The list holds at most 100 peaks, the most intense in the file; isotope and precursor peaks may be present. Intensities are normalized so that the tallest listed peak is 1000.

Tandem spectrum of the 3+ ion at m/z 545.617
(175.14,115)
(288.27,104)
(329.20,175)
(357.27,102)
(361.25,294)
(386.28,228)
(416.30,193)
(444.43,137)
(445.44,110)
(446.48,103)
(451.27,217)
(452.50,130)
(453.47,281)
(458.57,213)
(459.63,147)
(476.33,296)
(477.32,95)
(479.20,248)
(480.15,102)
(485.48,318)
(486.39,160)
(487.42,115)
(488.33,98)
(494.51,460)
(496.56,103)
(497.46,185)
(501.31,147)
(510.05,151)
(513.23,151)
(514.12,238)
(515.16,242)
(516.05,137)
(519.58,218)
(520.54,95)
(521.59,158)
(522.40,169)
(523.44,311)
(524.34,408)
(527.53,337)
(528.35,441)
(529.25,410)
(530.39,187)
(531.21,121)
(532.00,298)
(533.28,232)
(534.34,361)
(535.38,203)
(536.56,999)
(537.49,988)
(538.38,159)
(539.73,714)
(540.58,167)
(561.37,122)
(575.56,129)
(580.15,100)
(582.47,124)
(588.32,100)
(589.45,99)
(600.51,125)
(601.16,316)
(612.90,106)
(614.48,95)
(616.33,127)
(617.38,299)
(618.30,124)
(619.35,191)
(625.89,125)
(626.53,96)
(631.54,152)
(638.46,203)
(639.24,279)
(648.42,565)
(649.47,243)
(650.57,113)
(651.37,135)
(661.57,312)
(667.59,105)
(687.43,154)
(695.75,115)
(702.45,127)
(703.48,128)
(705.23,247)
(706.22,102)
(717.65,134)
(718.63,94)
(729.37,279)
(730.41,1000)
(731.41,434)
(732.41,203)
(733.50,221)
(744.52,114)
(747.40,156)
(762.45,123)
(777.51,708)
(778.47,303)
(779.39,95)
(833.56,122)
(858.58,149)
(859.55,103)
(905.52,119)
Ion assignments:
| m/z | ion |
|---|---|
| 175.14 | y1 |
| 288.27 | y2 |
| 416.30 | y3 |
| 648.42 | y5 |
| 777.51 | y6 |
| 905.52 | y7 |
| 453.47 | y7²⁺ |
| 510.05 | y8²⁺ |
| 575.56 | y9²⁺ |
| 357.27 | b3 |
| 617.38 | b5 |
| 730.41 | b6 |
| 858.58 | b7 |
| 494.51 | b8²⁺ |
| 485.48 | b8-H2O²⁺ |
| 539.73 | precursor-H2O³⁺ |
| 618.30 | b5+i |
| 649.47 | y5+i |
| 731.41 | b6+i |
| 778.47 | y6+i |
| 859.55 | b7+i |
Candidate: AREEMIKETMQIR, probability 99%
Modifications: none
Calculated monoisotopic mass: 1633.8280 Da
Share of listed intensity explained: 30%
Cleavages seen: 9 of 12
Taxon: Rattus norvegicus
Order taken from the database: A1-E3, T9-M10

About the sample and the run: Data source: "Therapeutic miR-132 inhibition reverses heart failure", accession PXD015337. The sample material stems from Rattus norvegicus. Experimental condition: material: neonatal rat cardiomyocytes, membrane protein fraction. Proteins were subjected to digestion with trypsin. Spectrometer: Orbitrap Fusion Lumos. Low-resolution MS/MS; allow 0.5 m/z on fragment masses.